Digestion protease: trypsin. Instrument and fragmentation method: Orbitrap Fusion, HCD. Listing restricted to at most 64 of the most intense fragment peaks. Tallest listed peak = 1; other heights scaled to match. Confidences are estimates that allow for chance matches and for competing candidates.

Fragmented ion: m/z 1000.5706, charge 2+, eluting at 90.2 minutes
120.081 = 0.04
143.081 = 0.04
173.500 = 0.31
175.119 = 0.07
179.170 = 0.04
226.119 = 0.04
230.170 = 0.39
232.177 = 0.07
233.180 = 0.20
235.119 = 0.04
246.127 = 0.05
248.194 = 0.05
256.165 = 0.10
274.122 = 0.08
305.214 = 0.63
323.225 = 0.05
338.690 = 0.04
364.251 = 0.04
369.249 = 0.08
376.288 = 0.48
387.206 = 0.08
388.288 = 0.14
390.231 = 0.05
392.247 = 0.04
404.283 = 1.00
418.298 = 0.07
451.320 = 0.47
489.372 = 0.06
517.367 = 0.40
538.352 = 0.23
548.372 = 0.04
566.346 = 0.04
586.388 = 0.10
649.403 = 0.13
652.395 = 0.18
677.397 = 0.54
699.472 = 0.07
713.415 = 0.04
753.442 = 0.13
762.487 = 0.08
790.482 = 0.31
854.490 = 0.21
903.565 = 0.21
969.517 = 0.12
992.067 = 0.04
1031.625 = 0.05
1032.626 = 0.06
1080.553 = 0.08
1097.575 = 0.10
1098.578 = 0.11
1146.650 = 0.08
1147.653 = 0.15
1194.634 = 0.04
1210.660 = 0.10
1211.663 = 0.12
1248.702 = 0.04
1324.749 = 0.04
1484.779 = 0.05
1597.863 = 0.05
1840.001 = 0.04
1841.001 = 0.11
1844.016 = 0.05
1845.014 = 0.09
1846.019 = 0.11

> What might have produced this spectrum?
  [TMTpro]-VLC[Carbamidomethyl]IIQDTTNSK[TMTpro] | 99%

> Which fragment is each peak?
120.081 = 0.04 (none)
143.081 = 0.04 (none)
173.500 = 0.31 (none)
175.119 = 0.07 (none)
179.170 = 0.04 (none)
226.119 = 0.04 (none)
230.170 = 0.39 (none)
232.177 = 0.07 (none)
233.180 = 0.20 (none)
235.119 = 0.04 (none)
246.127 = 0.05 (internal-LC[Carbamidomethyl]-CO)
248.194 = 0.05 (none)
256.165 = 0.10 (none)
274.122 = 0.08 (internal-LC[Carbamidomethyl])
305.214 = 0.63 (intact tag)
323.225 = 0.05 (none)
338.690 = 0.04 (none)
364.251 = 0.04 (none)
369.249 = 0.08 (none)
376.288 = 0.48 (a1+)
387.206 = 0.08 (internal-LC[Carbamidomethyl]I)
388.288 = 0.14 (none)
390.231 = 0.05 (none)
392.247 = 0.04 (none)
404.283 = 1.00 (b1+)
418.298 = 0.07 (none)
451.320 = 0.47 (y1+)
489.372 = 0.06 (a2+)
517.367 = 0.40 (b2+)
538.352 = 0.23 (y2+)
548.372 = 0.04 (none)
566.346 = 0.04 (none)
586.388 = 0.10 (none)
649.403 = 0.13 (a3+)
652.395 = 0.18 (y3+)
677.397 = 0.54 (b3+)
699.472 = 0.07 (none)
713.415 = 0.04 (none)
753.442 = 0.13 (y4+)
762.487 = 0.08 (a4+)
790.482 = 0.31 (b4+)
854.490 = 0.21 (y5+)
903.565 = 0.21 (b5+)
969.517 = 0.12 (y6+)
992.067 = 0.04 (none)
1031.625 = 0.05 (b6+)
1032.626 = 0.06 (b6+ iso1)
1080.553 = 0.08 (y7-NH3+)
1097.575 = 0.10 (y7+)
1098.578 = 0.11 (y7+ iso1)
1146.650 = 0.08 (b7+)
1147.653 = 0.15 (none)
1194.634 = 0.04 (none)
1210.660 = 0.10 (y8+)
1211.663 = 0.12 (y8+ iso1)
1248.702 = 0.04 (none)
1324.749 = 0.04 (none)
1484.779 = 0.05 (none)
1597.863 = 0.05 (none)
1840.001 = 0.04 (none)
1841.001 = 0.11 (none)
1844.016 = 0.05 (none)
1845.014 = 0.09 (none)
1846.019 = 0.11 (none)